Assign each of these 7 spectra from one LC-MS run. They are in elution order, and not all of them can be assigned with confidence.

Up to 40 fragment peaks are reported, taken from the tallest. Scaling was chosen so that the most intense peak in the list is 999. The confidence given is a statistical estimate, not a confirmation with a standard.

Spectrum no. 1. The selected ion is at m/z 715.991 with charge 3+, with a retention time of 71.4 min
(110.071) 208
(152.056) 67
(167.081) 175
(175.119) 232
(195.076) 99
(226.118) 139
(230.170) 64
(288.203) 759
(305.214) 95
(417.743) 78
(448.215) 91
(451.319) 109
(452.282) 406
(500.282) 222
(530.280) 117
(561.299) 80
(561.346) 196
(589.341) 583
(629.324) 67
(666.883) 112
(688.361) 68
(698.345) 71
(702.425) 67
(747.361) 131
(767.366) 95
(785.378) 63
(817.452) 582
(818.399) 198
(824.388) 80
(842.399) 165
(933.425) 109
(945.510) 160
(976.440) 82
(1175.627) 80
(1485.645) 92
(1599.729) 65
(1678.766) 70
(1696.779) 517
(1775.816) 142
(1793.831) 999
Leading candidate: [TMTpro]-FHLDQNM[Oxidation]GSS[Phospho]EPDLR (85%); alternatively [TMTpro]-FHLDQNM[Oxidation]GS[Phospho]SEPDLR (10%)
Molecular formula: C81[13C]7H138N23[15N]2O33PS; Calculated monoisotopic mass: 2144.9523 Da
Assigned peaks under the best match:
| m/z | ion |
|---|---|
| 110.071 | immonium H |
| 175.119 | y_1 |
| 288.203 | y_2 |
| 305.214 | cleaved tag |
| 452.282 | b_1 |
| 500.282 | y_4 |
| 530.280 | b_6^2 |
| 561.346 | a_2 |
| 589.341 | b_2 |
| 629.324 | y_5 |
| 698.345 | y_6-98 |
| 702.425 | b_3 |
| 785.378 | y_7-98 |
| 817.452 | b_4 |
| 842.399 | y_8-98 |
| 945.510 | b_5 |

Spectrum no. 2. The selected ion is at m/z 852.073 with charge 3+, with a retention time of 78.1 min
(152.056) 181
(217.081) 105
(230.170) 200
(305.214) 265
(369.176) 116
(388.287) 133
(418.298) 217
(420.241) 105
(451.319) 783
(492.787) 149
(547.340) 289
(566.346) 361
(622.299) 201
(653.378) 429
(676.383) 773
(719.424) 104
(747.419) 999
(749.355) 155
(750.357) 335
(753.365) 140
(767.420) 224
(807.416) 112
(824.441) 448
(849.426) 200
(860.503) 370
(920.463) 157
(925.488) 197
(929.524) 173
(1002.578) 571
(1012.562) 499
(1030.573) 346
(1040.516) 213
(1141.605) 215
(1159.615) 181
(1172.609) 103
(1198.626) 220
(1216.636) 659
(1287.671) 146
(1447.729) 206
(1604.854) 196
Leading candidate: [TMTpro]-LEEALS[Phospho]TEGAEDTGNSDK[TMTpro] (75%); alternatively [TMTpro]-LEEALST[Phospho]EGAEDTGNSDK[TMTpro] (25%)
Assigned peaks under the best match:
| m/z | ion |
|---|---|
| 217.081 | int(DT) |
| 305.214 | cleaved tag |
| 418.298 | b_1 |
| 451.319 | y_1 |
| 547.340 | b_2 |
| 566.346 | y_2 |
| 653.378 | y_3 |
| 676.383 | b_3 |
| 719.424 | a_4 |
| 747.419 | b_4 |
| 767.420 | y_4 |
| 807.416 | y_5-17 |
| 824.441 | y_5 |
| 860.503 | b_5 |
| 925.488 | y_6 |
| 929.524 | b_6-98 |
| 1030.573 | b_7-98 |
| 1040.516 | y_7 |
| 1159.615 | b_8-98 |
| 1216.636 | b_9-98 |
| 1287.671 | b_10-98 |

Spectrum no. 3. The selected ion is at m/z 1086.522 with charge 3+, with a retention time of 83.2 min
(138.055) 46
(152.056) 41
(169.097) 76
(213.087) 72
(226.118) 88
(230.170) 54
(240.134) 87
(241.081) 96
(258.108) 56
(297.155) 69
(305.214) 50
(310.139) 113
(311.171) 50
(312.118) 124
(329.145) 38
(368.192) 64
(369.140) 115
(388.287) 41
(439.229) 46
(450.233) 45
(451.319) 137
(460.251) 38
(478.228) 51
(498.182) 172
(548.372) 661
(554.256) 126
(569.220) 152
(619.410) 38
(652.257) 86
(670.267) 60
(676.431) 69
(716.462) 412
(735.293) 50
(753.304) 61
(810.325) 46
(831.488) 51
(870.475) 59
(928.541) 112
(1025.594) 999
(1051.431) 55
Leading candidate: [Acetyl]-S[Phospho]EAGEATTGGTTLPQAAADAPAAAPPDPAPK[TMTpro] (90%)
Molecular formula: C130[13C]7H219N34[15N]2O53P; Calculated monoisotopic mass: 3256.5461 Da
Assigned peaks:
| m/z | ion |
|---|---|
| 169.097 | int(AP) |
| 213.087 | int(PD) |
| 226.118 | int(PQ) |
| 240.134 | int(APA) |
| 241.081 | b_2-98 |
| 258.108 | int(EAG) |
| 297.155 | int(PQA) |
| 305.214 | cleaved tag |
| 310.139 | int(PPD) |
| 311.171 | int(APAA) |
| 312.118 | b_3-98 |
| 329.145 | int(AGEA) |
| 368.192 | int(PQAA) |
| 369.140 | b_4-98 |
| 439.229 | int(PQAAA) |
| 451.319 | y_1 |
| 478.228 | int(PPDPA) |
| 498.182 | b_5-98 |
| 548.372 | y_2 |
| 554.256 | int(PQAAAD) |
| 569.220 | b_6-98 |
| 619.410 | y_3 |
| 670.267 | b_7-98 |
| 716.462 | y_4 |
| 831.488 | y_5 |
| 928.541 | y_6 |
| 1025.594 | y_7 |

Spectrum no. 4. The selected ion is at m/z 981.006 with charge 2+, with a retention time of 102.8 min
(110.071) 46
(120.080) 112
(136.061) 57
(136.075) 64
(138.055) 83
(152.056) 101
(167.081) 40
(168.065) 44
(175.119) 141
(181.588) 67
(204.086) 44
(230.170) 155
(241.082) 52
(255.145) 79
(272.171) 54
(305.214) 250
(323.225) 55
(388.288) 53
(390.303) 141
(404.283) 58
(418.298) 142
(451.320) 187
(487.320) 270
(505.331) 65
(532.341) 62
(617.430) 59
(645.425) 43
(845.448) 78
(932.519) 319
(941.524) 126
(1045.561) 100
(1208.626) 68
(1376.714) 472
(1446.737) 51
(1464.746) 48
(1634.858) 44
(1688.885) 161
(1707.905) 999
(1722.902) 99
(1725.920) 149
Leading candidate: [TMTpro]-LS[Phospho]PAYSLGSLTGASPR (90%)
Molecular formula: C77[13C]7H139N20[15N]2O29P; Calculated monoisotopic mass: 1959.9991 Da
Assigned peaks:
| m/z | ion |
|---|---|
| 136.075 | immonium Y |
| 175.119 | y_1 |
| 255.145 | y_2-17 |
| 272.171 | y_2 |
| 305.214 | cleaved tag |
| 390.303 | a_1 |
| 418.298 | b_1 |
| 487.320 | b_2-98 |
| 845.448 | y_9 |
| 1045.561 | y_11 |
| 1208.626 | y_12 |
| 1376.714 | y_14 |

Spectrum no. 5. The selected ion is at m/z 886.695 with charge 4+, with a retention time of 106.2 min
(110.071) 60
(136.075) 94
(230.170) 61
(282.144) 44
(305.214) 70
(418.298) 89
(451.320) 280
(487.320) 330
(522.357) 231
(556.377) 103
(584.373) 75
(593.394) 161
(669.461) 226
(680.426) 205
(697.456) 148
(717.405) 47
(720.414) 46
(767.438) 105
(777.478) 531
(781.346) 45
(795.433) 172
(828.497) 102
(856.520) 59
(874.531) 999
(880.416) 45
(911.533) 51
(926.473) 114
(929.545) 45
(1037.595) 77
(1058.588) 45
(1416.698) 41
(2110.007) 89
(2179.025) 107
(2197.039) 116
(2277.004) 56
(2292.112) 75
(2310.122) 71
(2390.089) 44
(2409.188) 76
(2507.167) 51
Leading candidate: [TMTpro]-LS[Phospho]PIMTEQDDLGDGDVHSLVYPPSAAK[TMTpro] (99%)
Molecular formula: C140[13C]14H246N33[15N]4O53PS; Calculated monoisotopic mass: 3542.7501 Da
Assigned peaks:
| m/z | ion |
|---|---|
| 110.071 | immonium H |
| 136.075 | immonium Y |
| 282.144 | int(PPS) |
| 305.214 | cleaved tag |
| 418.298 | b_1 |
| 451.320 | y_1 |
| 487.320 | b_2-98 |
| 522.357 | y_2 |
| 584.373 | b_3-98 |
| 593.394 | y_3 |
| 680.426 | y_4 |
| 697.456 | b_4-98 |
| 767.438 | a_4 |
| 777.478 | y_5 |
| 795.433 | b_4 |
| 828.497 | b_5-98 |
| 856.520 | y_6-18 |
| 874.531 | y_6 |
| 926.473 | b_5 |
| 929.545 | b_6-98 |
| 1037.595 | y_7 |
| 1058.588 | b_7-98 |
| 1416.698 | b_10-98 |
| 2110.007 | b_17-98 |
| 2197.039 | b_18-98 |
| 2277.004 | b_18-18 |
| 2310.122 | b_19-98 |
| 2390.089 | b_19-18 |
| 2409.188 | b_20-98 |
| 2507.167 | b_20 |

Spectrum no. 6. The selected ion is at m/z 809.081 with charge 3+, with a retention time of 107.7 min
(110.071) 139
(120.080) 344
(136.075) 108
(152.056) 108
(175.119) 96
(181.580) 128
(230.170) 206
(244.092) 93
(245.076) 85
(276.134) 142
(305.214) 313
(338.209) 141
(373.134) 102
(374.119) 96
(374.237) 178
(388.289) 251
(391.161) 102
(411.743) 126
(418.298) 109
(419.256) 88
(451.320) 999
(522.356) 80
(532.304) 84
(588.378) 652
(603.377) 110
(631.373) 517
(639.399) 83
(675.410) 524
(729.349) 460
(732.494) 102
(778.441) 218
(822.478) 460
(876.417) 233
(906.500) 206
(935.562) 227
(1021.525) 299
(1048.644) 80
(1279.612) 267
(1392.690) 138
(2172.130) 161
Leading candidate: [TMTpro]-S[Phospho]TGVFQDEELLFSHK[TMTpro] (95%)
Molecular formula: C94[13C]14H168N21[15N]4O35P; Calculated monoisotopic mass: 2424.2223 Da
Assigned peaks:
| m/z | ion |
|---|---|
| 110.071 | immonium H |
| 120.080 | immonium F |
| 244.092 | int(QD) |
| 245.076 | int(DE) |
| 276.134 | int(FQ) |
| 305.214 | cleaved tag |
| 338.209 | y_3^2 |
| 373.134 | int(QDE) |
| 374.119 | int(DEE) |
| 391.161 | int(FQD) |
| 411.743 | y_4^2 |
| 451.320 | y_1 |
| 532.304 | b_3-98 |
| 588.378 | y_2 |
| 631.373 | b_4-98 |
| 675.410 | y_3 |
| 729.349 | b_4 |
| 778.441 | b_5-98 |
| 822.478 | y_4 |
| 876.417 | b_5 |
| 906.500 | b_6-98 |
| 935.562 | y_5 |
| 1021.525 | b_7-98 |
| 1048.644 | y_6 |
| 1279.612 | b_9-98 |
| 1392.690 | b_10-98 |

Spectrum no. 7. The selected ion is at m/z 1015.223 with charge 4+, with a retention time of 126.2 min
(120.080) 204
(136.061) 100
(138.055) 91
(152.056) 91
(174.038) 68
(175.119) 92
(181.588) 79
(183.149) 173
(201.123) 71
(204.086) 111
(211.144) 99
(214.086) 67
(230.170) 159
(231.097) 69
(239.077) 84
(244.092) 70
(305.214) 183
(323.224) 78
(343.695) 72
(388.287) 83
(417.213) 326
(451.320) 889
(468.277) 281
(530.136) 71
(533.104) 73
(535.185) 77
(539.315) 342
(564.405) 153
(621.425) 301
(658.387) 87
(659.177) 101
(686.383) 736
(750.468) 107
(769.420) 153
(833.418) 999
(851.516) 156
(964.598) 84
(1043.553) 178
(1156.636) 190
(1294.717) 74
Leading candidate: [TMTpro]-YAFM[Oxidation]PLIDDS[Phospho]DDEVEEFM[Oxidation]VTSENLTEGIK[TMTpro] (65%); alternatively [TMTpro]-YAFM[Oxidation]PLIDDSDDEVEEFM[Oxidation]VT[Phospho]SENLTEGIK[TMTpro] (20%); alternatively something unlisted (15%)
Assigned peaks under the best match:
| m/z | ion |
|---|---|
| 120.080 | immonium F |
| 183.149 | int(PL-28) |
| 201.123 | int(VT) |
| 211.144 | int(PL) |
| 231.097 | int(TE) |
| 244.092 | int(EN) |
| 305.214 | cleaved tag |
| 451.320 | y_1 |
| 468.277 | b_1 |
| 539.315 | b_2 |
| 564.405 | y_2 |
| 621.425 | y_3 |
| 658.387 | a_3 |
| 686.383 | b_3 |
| 750.468 | y_4 |
| 769.420 | b_4-64 |
| 833.418 | b_4 |
| 851.516 | y_5 |
| 964.598 | y_6 |
| 1043.553 | b_6 |
| 1156.636 | b_7 |
| 1294.717 | y_9 |

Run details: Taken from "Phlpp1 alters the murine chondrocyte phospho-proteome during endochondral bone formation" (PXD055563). The sample under study is from Mus musculus. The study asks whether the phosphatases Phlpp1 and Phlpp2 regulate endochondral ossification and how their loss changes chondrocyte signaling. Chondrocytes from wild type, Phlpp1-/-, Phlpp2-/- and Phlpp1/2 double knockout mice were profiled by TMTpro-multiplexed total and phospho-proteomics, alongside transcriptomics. Peptides were generated by digestion with trypsin. Acquired on Orbitrap Fusion Lumos.